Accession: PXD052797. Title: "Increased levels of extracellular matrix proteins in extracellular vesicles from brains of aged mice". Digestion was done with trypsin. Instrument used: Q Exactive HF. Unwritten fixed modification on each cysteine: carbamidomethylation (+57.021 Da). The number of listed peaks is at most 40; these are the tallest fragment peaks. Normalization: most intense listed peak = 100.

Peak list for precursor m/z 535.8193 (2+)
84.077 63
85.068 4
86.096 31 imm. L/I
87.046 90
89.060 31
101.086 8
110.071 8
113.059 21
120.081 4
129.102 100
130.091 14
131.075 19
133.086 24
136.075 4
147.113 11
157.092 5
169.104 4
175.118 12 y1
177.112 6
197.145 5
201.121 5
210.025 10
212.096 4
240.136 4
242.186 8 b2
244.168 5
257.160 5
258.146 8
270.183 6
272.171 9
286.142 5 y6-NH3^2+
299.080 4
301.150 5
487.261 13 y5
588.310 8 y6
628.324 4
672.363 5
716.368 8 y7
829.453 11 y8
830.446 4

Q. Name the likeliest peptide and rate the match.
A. IKLQTPASGR 98%

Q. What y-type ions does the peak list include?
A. y1, y5, y6, y7 and y8.

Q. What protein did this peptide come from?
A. Peroxiredoxin-like 2A (Prxl2a, Q9CYH2), residues 208 to 217.